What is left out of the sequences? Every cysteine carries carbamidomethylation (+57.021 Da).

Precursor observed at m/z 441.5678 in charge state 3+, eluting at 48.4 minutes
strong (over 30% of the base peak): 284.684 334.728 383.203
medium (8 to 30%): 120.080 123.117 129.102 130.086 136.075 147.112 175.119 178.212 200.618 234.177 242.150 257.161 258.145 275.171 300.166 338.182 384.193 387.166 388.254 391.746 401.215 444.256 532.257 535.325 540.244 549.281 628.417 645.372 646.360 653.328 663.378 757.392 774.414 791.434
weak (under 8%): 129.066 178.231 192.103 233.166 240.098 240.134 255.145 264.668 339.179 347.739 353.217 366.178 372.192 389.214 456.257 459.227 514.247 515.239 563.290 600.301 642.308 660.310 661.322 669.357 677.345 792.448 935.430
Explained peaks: b4-H2O = 383.203, b4 = 401.215, Imm-F = 120.080, y2-NH3 = 258.145, b5 = 532.257, y1-H2O = 129.102, y4 = 535.325, y5-NH3 = 646.360, y2 = 275.171, y6-NH3 = 774.414, y3 = 388.254, y1 = 147.112, y6 = 791.434, y2-H2O = 257.161, y5 = 663.378, y1-NH3 = 130.086, b3 = 300.166, b4-NH3 = 384.193, b5-H2O = 514.247, b6 = 660.310, b6-H2O = 642.308, b4-H2O(2+) = 192.103, b8 = 935.430, b8-H2O(2+) = 459.227
Rank 1: KGNTMQQFLQK (high, 99%)
Modified residues: none; Molecular formula: C57H95N17O17S; Calculated monoisotopic mass: 1321.6813 Da; Explained intensity: 41%; Cleavages seen: 8 of 10; Taxon: Homo sapiens; Observed mass: 1321.682 Da

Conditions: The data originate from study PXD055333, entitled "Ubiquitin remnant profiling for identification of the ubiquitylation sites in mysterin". The specimen is from Homo sapiens. Experimental condition: strain: HEK293T; material: cells; genotype: mysterin RZ finger mutant (H4509A) overexpression; extract: K-ε-GG ubiquitin remnant peptide enrichment. Cleavage enzyme: trypsin. MS instrument: Orbitrap Fusion Lumos | fragmentation: HCD.